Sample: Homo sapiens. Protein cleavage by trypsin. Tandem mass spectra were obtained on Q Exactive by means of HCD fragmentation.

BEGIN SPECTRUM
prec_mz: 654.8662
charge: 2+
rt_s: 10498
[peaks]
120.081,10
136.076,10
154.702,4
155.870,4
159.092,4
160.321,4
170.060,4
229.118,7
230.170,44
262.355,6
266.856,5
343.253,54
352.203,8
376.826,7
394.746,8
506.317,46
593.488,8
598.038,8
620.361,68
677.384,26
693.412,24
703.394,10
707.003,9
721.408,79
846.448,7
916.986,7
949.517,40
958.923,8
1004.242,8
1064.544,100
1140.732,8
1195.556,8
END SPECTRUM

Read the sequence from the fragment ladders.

Neutral mass 1307.718 Da (precursor m/z 654.8662, 2+).

The b series is read from the N-terminus and starts from a proton (1.007):
b1 343.253: +342.246 = L/I with the terminal +229.16
b2 506.317: +163.064 = Y
b3 620.361: +114.044 = N
b4 721.408: +101.047 = T
b6 949.517: +228.109 = a gap, perhaps D + L/I, or E + V, or M + P
b7 1064.544: +115.027 = D
From the last b ion to the whole peptide (MH+, less water): 226.17 = maybe L/I + L/I

That gives [TMT6plex]-LYNT[228.109]D[226.17]; these steps do not settle the rest. I and L are not distinguished.

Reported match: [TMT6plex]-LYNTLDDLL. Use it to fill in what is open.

LD weighs 228.111, for the gap of 228.109.
LL weighs 226.168, for the gap of 226.17.
Peptide mass: 1307.718 Da (calculated).

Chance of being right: 99%
Peaks accounted for: 343.253 [b1+], 506.317 [b2+], 620.361 [b3+], 721.408 [b4+], 949.517 [b6+], 1064.544 [b7+], 703.394 [b4-H2O+], 693.412 [a4+], 229.118 [internal-LD], 136.076 [imm Y], 230.170 [whole tag]